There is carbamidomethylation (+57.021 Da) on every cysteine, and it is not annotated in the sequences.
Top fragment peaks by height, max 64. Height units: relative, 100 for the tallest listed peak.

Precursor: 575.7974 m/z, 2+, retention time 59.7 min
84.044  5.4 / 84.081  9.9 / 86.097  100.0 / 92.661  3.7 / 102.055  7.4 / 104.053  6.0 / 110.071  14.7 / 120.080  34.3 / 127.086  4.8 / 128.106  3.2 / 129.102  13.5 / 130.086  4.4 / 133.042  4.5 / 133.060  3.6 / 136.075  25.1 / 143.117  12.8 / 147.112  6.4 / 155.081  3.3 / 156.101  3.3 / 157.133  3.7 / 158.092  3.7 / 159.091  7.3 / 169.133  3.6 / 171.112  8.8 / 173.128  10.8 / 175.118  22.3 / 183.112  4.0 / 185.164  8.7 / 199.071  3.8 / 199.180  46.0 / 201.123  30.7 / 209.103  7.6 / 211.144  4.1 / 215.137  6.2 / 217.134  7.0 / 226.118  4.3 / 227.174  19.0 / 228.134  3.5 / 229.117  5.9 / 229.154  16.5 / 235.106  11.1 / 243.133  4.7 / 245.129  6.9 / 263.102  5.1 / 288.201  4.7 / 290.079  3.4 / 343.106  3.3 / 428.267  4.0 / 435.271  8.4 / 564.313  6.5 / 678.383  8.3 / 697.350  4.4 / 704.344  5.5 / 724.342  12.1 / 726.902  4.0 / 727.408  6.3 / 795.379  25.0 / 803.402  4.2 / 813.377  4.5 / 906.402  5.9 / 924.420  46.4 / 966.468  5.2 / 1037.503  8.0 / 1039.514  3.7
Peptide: LLEACEFLR
ID confidence: 99%
Mods: only the fixed ones; Elemental formula: C51H83N13O15S; Calculated monoisotopic mass: 1149.5852 Da; Share of listed intensity explained: 54%; Bond coverage: 8 of 8; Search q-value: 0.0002; Protein: Lactotransferrin (LTF, P02788); Location: 701-709; Organism: Homo sapiens; Measured neutral mass: 1149.580 Da; Termini: one end was not made by the enzyme
Labelled peaks:
| m/z | ion |
|---|---|
| 84.044 | imm E-H2O |
| 86.097 | imm L/I |
| 102.055 | imm E |
| 120.080 | imm F |
| 133.042 | imm C(cam) |
| 158.092 | y1-NH3 |
| 175.118 | y1 |
| 199.180 | a2 |
| 215.137 | LE-CO internal |
| 227.174 | b2 |
| 243.133 | LE internal |
| 288.201 | y2 |
| 290.079 | CE internal |
| 435.271 | y3 |
| 564.313 | y4 |
| 724.342 | y5 |
| 795.379 | y6 |
| 906.402 | y7-H2O |
| 924.420 | y7 |
| 1037.503 | y8 |

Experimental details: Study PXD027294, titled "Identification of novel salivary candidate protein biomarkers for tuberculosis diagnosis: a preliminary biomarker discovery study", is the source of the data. This one is from Homo sapiens. Salivary proteins methanol/chloroform precipitated, FASP trypsin digestion, C18 desalting; nanoLC C18 (60 min 6-40% acetonitrile gradient) on Q Exactive Orbitrap, top-10 data-dependent acquisition, positive mode. Experimental condition: material: saliva. Enzyme: trypsin. Fragmentation: HCD; instrument: Q Exactive.